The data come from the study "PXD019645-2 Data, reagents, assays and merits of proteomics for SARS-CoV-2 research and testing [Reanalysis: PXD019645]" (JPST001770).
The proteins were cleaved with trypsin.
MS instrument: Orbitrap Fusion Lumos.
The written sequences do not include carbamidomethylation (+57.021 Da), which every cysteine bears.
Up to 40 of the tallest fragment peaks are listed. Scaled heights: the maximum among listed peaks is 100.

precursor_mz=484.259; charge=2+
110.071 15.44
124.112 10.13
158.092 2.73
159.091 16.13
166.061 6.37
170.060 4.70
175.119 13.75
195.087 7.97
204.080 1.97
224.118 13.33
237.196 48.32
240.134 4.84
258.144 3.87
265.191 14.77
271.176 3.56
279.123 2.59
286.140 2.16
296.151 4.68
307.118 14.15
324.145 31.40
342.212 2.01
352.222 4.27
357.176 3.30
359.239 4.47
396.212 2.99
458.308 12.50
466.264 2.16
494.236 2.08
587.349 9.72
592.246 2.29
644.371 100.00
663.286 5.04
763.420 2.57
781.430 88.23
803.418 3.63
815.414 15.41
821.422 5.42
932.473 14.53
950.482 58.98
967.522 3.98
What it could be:
1. WHGEVAIR [confident]
Theoretical neutral mass: 966.5035 Da; Matched intensity: 57%; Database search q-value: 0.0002; Measured neutral mass: 966.503 Da; Residues the ladder does not order: A6-I7
Annotated peaks: 110.071 = immonium H | 158.092 = y1-NH3 | 159.091 = immonium W | 175.119 = y1 | 195.087 = HG internal | 271.176 = y2-NH3 | 286.140 = GEV internal | 296.151 = a2 | 324.145 = b2 | 342.212 = y3-NH3 | 357.176 = GEVA internal | 359.239 = y3 | 458.308 = y4 | 587.349 = y5 | 644.371 = y6 | 763.420 = y7-H2O | 781.430 = y7